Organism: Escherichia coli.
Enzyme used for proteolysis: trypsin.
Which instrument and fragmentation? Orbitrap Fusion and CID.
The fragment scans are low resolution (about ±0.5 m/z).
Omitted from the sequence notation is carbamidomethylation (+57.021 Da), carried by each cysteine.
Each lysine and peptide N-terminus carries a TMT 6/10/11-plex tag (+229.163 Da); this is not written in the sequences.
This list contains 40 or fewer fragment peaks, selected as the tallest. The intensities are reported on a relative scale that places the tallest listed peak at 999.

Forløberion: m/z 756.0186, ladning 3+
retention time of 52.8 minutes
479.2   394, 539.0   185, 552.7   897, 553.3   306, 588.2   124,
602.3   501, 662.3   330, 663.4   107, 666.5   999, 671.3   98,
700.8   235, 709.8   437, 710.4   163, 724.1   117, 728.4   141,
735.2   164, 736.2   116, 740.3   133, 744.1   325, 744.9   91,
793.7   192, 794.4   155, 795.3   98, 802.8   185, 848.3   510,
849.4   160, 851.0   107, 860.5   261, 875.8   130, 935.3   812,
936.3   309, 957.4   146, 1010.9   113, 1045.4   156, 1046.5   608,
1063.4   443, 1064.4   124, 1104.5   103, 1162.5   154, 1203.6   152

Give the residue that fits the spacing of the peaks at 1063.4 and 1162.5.
Here the gap is 99.1, a match for valine (V) with its residue mass of 99.1.

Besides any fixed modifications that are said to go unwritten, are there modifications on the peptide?
No, none to report.

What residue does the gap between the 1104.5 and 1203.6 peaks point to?
For a gap of 99.1, the match is valine (V), with residue mass 99.1.

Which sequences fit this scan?
AHFDAGEFVQSWDDDAAR
Estimated confidence: 99%

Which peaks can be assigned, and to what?
b7++	479.2
b8++	552.7
b9++	602.3
y6	662.3
y6 isotope	663.4
b10++	666.5
b11++	709.8
b12-NH3++ or b12-H2O++	794.4
b12++	802.8
y7	848.3
y7 isotope	849.4
b13++	860.5
y8	935.3
y8 isotope	936.3
b7	957.4
b16++	1010.9
b17++	1046.5
y9	1063.4
y9 isotope	1064.4
b8	1104.5
y10	1162.5
b9	1203.6

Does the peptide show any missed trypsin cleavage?
No site was missed.

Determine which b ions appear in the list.
b7, b8, b9, b10, b11, b12, b13, b16 and b17.

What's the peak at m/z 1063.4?
The peak at m/z 1063.4 belongs to y9, i.e. the last 9 residues (QSWDDDAAR), charge 1+.